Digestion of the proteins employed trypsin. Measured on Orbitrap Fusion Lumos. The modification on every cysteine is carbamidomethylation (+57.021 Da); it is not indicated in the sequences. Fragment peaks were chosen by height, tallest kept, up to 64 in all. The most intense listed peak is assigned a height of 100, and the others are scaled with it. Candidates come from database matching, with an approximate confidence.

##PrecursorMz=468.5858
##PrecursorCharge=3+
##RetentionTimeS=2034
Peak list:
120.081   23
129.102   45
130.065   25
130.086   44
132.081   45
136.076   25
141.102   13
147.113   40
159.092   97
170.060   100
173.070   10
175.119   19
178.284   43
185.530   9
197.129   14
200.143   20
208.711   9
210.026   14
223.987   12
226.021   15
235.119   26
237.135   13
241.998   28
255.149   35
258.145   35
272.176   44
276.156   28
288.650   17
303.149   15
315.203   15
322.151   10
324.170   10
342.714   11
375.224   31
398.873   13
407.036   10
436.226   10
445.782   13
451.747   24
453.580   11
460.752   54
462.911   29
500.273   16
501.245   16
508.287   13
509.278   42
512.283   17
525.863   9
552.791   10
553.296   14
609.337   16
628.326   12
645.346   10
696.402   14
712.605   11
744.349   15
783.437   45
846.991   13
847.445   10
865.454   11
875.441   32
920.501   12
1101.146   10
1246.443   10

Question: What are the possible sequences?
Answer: WLSPHSALHVEK (confidence 99%)

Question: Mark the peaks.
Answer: 129.102 is y1-H2O, 130.086 is y1-NH3, 147.113 is y1, 159.092 is imm. W, 235.119 is internal-PH, 237.135 is internal-HV, 258.145 is y2-H2O, 272.176 is a2, 276.156 is y2, 322.151 is internal-SPH, 375.224 is y3, 451.747 is y8-H2O++, 460.752 is y8++, 462.911 is p-NH3+++, 500.273 is y9-H2O++, 509.278 is y9++, 512.283 is y4, 552.791 is y10++, 553.296 is y10++ isotope, 609.337 is y11++, 696.402 is y6, 783.437 is y7, 920.501 is y8

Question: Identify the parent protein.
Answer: Run domain Beclin-1-interacting and cysteine-rich domain-containing protein (RUBCN, Q92622), residues 90 to 101.

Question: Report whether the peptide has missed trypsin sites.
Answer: Missed sites: 0.

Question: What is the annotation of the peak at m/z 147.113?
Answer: The peak at m/z 147.113 comes from y1, that is, the last residue (K), charge 1+.